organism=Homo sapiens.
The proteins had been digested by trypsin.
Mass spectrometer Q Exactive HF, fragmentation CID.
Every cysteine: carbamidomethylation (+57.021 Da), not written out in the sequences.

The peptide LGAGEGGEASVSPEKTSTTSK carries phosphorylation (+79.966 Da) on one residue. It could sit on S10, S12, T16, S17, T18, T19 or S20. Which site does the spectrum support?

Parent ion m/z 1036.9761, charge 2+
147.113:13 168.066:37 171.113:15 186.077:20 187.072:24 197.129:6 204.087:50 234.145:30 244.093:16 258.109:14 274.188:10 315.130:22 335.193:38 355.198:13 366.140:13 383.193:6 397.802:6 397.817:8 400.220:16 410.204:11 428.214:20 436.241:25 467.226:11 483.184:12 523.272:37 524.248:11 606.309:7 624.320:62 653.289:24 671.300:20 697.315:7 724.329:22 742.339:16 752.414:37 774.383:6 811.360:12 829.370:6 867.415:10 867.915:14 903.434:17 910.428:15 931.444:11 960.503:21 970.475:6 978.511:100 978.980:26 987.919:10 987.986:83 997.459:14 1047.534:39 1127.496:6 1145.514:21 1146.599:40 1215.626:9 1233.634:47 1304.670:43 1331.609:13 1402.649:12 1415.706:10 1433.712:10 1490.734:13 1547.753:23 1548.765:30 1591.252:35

S12, not S10, is consistent with b10 at 829.370 and y10 at 1145.514. The signal assigned to y6 at 624.320, y7 at 752.414 and y9 at 978.511 is compatible with S12 and not with T16. There is a fit between y5 at 523.272, y6 at 624.320 and y9 at 978.511 and S12, and none between y5 at 523.272, y6 at 624.320 and y9 at 978.511 and S17. The modified site is S12, giving LGAGEGGEASVS[+79.9663]PEKTSTTSK.

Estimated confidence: very high
Labelled peaks: 147.113 [y1], 234.145 [y2], 335.193 [y3], 436.241 [y4], 523.272 [y5], 624.320 [y6], 752.414 [y7], 978.511 [y9], 1145.514 [y10], 1331.609 [y12], 1402.649 [y13], 171.113 [b2], 428.214 [b5], 671.300 [b8], 742.339 [b9], 829.370 [b10], 606.309 [y6-H2O], 960.503 [y9-H2O], 1047.534 [y10-H3PO4], 1127.496 [y10-H2O], 1146.599 [y11-H3PO4], 1233.634 [y12-H3PO4], 1304.670 [y13-H3PO4], 1433.712 [y14-H3PO4], 1490.734 [y15-H3PO4], 1547.753 [y16-H3PO4], 774.383 [y16-H3PO4²⁺], 867.415 [y18-H3PO4²⁺], 931.444 [y20-H3PO4²⁺], 410.204 [b5-H2O], 467.226 [b6-H2O], 524.248 [b7-H2O], 653.289 [b8-H2O], 724.329 [b9-H2O], 811.360 [b10-H2O], 910.428 [b11-H2O], 997.459 [b12-H3PO4], 400.220 [a5], 987.986 [prec-H3PO4²⁺], 187.072 [int GE], 244.093 [int GEG], 258.109 [int AGE], 315.130 [int GAGE], 355.198 [int PEK], 867.915 [y18-H3PO4²⁺ 13C], 1548.765 [y16-H3PO4 13C]